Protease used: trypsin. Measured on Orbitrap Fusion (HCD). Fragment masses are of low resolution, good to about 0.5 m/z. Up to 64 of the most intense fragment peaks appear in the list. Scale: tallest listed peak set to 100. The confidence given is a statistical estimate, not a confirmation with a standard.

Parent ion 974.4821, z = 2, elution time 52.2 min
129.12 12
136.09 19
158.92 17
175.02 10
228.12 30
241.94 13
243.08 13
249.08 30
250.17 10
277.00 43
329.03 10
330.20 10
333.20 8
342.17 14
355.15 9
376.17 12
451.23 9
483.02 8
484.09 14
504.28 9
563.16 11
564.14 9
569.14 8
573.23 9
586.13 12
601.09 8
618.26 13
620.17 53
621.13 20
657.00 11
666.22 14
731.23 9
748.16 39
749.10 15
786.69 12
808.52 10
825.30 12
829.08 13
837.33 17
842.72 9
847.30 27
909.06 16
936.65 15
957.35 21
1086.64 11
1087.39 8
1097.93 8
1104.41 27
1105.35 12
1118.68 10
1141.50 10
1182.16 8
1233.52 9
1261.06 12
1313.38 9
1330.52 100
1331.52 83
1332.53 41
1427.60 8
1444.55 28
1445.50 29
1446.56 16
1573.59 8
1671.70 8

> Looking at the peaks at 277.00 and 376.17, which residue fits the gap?
The two peaks differ by 99.17; this matches valine (V), residue mass 99.07.

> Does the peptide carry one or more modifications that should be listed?
No, none to report.

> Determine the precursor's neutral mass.
First m/z − 1.00728, then × 2: 1946.950 Da.

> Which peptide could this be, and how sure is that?
YIVQNPEQEVQGPYQR 99%

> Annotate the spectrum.
y_1 at 175.02; y_4 at 563.16; y_5 at 620.17; y_6 at 748.16; y_7 at 847.30; y_9 at 1104.41; y_10 at 1233.52; y_11 at 1330.52; y_11++ at 666.22; y_12 at 1444.55; y_13++ at 786.69; y_14 at 1671.70; b_2 at 277.00; b_3 at 376.17; b_4 at 504.28; b_5 at 618.26; y_6-NH3 at 731.23; y_9-NH3 at 1087.39; b_5-NH3 at 601.09; a_2 at 249.08; y_5 13C at 621.13; y_6 13C at 749.10; y_9 13C at 1105.35; y_11 13C at 1331.52; y_12 13C at 1445.50

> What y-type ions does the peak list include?
y1, y4, y5, y6, y7, y9, y10, y11, y12, y13 and y14.